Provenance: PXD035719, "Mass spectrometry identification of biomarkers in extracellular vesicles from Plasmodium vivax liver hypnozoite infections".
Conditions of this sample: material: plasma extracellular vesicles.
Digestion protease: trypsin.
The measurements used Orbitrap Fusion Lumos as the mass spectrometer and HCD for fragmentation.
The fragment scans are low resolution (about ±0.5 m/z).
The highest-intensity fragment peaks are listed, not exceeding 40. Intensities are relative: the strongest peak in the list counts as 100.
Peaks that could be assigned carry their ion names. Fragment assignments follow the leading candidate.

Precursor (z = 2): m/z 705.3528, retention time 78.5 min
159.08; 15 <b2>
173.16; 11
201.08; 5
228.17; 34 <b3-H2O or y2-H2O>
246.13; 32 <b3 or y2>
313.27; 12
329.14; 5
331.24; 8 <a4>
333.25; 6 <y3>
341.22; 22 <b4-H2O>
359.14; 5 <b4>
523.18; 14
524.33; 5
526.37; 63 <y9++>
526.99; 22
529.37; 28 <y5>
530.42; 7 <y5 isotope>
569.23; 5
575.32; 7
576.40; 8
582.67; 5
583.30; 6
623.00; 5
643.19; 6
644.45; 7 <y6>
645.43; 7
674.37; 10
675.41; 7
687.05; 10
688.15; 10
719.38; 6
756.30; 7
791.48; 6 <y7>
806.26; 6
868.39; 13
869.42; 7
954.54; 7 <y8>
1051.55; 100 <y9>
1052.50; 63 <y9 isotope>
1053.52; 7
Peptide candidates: {"SASLPM(+31.99)FDPVSVK": 0.90}
Modified residues: dioxidation on M6
Formula: C62H100N14O21S
Calculated monoisotopic mass: 1408.6908 Da
Matched intensity: 66%
Bond coverage: 7 of 12
Precursor neutral mass: 1408.691 Da